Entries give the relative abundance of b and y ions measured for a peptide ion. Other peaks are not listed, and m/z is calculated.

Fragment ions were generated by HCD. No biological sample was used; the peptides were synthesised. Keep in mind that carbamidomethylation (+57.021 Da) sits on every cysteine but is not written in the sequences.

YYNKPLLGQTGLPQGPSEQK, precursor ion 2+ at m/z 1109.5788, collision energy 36
[147.113,20] (y1), [275.171,80] (y2), [327.134,220] (b2), [404.214,20] (y3), [441.177,90] (b3),
[491.246,20] (y4), [569.272,50] (b4), [588.299,190] (y5), [645.320,450] (y6), [666.325,40] (b5),
[773.379,30] (y7), [779.409,30] (b6), [870.432,1000] (y8), [892.493,30] (b7), [983.516,40] (y9),
[1040.537,80] (y10), [1141.585,70] (y11), [1326.665,130] (y13), [1348.726,20] (b12), [1439.749,30] (y14),
[1630.859,20] (b15), [1649.886,90] (y16)

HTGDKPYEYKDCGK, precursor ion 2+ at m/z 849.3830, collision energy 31
[147.113,30] (y1), [204.134,90] (y2), [239.114,850] (b2), [296.135,90] (b3), [364.165,700] (y3),
[411.162,550] (b4), [479.192,380] (y4), [539.257,490] (b5), [607.287,190] (y5), [644.306,80] (y10²⁺),
[730.330,90] (y12²⁺), [747.820,110] (b12²⁺), [770.350,290] (y6), [776.330,220] (b13²⁺), [780.854,510] (y13²⁺),
[799.373,90] (b7), [899.393,150] (y7), [928.416,150] (b8), [1062.456,90] (y8), [1091.479,160] (b9),
[1159.509,1000] (y9), [1219.574,130] (b10), [1287.604,420] (y10), [1334.601,240] (b11), [1459.652,570] (y12),
[1560.700,150] (y13)

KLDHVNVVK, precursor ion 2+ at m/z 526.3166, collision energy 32
[147.113,1000] (y1), [242.186,127] (b2), [246.181,476] (y2), [345.250,95] (y3), [348.214,159] (y6²⁺),
[354.195,603] (b6²⁺), [357.213,333] (b3), [403.730,968] (b7²⁺), [453.264,238] (b8²⁺), [459.293,302] (y4),
[462.269,175] (y8²⁺), [494.272,254] (b4), [558.361,222] (y5), [593.341,127] (b5), [695.420,635] (y6),
[707.383,238] (b6), [806.452,826] (b7), [810.447,905] (y7), [905.520,762] (b8), [923.531,588] (y8)

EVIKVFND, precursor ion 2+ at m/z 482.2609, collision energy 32
[134.045,831] (y1), [229.118,423] (b2), [248.088,747] (y2), [342.202,56] (b3), [368.205,56] (y6²⁺),
[395.156,268] (y3), [494.225,127] (y4), [569.366,85] (b5), [622.320,1000] (y5), [716.434,70] (b6),
[735.404,916] (y6)

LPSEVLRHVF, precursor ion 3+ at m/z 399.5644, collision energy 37
[166.086,520] (y1), [211.144,80] (b2), [265.155,90] (y2), [336.203,40] (y5²⁺), [385.737,40] (y6²⁺),
[402.214,160] (y3), [493.775,70] (y8²⁺), [542.301,40] (y9²⁺), [558.315,180] (y4), [671.399,410] (y5),
[770.467,480] (y6), [899.510,370] (y7), [986.542,1000] (y8)

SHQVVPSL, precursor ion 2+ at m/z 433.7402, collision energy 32
[110.071,70] (imm(H)), [132.102,250] (y1), [219.134,200] (y2), [225.098,500] (b2), [276.150,20] (b5²⁺),
[316.187,500] (y3), [324.677,20] (b6²⁺), [353.157,680] (b3), [368.193,40] (b7²⁺), [452.225,1000] (b4),
[551.294,420] (b5), [648.346,20] (b6), [735.378,40] (b7)

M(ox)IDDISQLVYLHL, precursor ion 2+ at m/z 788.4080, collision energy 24
[261.127,430] (b2), [269.161,320] (y2), [376.154,210] (b3), [382.245,160] (y3), [491.181,560] (b4),
[545.308,1000] (y4), [604.265,370] (b5), [644.377,350] (y5), [691.297,70] (b6), [722.861,140] (b12²⁺),
[757.461,230] (y6), [819.355,80] (b7), [885.519,170] (y7), [932.439,170] (b8), [972.551,880] (y8),
[1031.508,320] (b9), [1085.635,160] (y9), [1194.571,50] (b10), [1200.662,170] (y10), [1307.655,40] (b11),
[1315.689,600] (y11), [1428.773,30] (y12)

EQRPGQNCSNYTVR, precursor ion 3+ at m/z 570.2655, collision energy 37
[175.119,480] (y1), [258.108,40] (b2), [274.187,300] (y2), [375.235,610] (y3), [405.696,20] (b7²⁺),
[414.210,330] (b3), [450.206,10] (y7²⁺), [485.712,30] (b8²⁺), [529.228,20] (b9²⁺), [538.298,650] (y4),
[568.284,100] (b5), [648.294,50] (y11²⁺), [652.341,720] (y5), [696.342,220] (b6), [726.344,270] (y12²⁺),
[739.373,1000] (y6), [790.373,150] (y13²⁺), [810.385,160] (b7), [899.404,310] (y7), [970.416,20] (b8),
[1013.447,150] (y8), [1171.491,20] (b10), [1198.527,30] (y10), [1295.580,10] (y11)

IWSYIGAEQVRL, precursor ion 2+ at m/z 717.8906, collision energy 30
[288.203,70] (y2), [300.171,440] (b2), [387.203,170] (b3), [387.271,60] (y3), [443.261,20] (y8²⁺),
[515.330,70] (y4), [550.266,80] (b4), [644.373,100] (y5), [652.343,30] (b11²⁺), [661.349,30] (y11²⁺),
[663.350,20] (b5), [715.410,120] (y6), [772.431,990] (y7), [885.515,430] (y8), [1048.579,240] (y9),
[1135.611,1000] (y10), [1321.690,50] (y11)

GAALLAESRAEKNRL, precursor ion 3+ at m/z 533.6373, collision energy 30
[129.066,100] (b2), [132.102,20] (y1), [200.103,250] (b3), [313.187,130] (b4), [426.271,30] (b5),
[487.281,110] (y8²⁺), [530.341,20] (y4), [551.802,130] (y9²⁺), [587.320,800] (y10²⁺), [643.862,1000] (y11²⁺),
[700.404,340] (y12²⁺), [735.923,270] (y13²⁺)

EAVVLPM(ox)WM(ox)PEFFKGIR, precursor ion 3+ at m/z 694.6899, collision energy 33
[175.119,150] (y1), [201.087,550] (b2), [288.203,30] (y2), [300.155,560] (b3), [345.224,140] (y3),
[384.232,10] (y6²⁺), [399.224,190] (b4), [473.319,80] (y4), [497.279,80] (y8²⁺), [512.308,30] (b5),
[570.797,40] (y9²⁺), [620.388,90] (y5), [663.837,120] (y10²⁺), [737.354,100] (y11²⁺), [767.456,110] (y6),
[785.881,860] (y12²⁺), [842.423,110] (y13²⁺), [891.957,10] (y14²⁺), [896.499,30] (y7), [993.552,1000] (y8),
[1140.587,100] (y9), [1326.666,120] (y10)

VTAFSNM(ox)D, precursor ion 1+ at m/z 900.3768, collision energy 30
[201.123,150] (b2), [272.160,190] (b3), [281.080,1000] (y2), [395.123,570] (y3), [419.229,70] (b4),
[482.155,450] (y4), [620.304,100] (b6), [629.224,280] (y5), [700.261,140] (y6)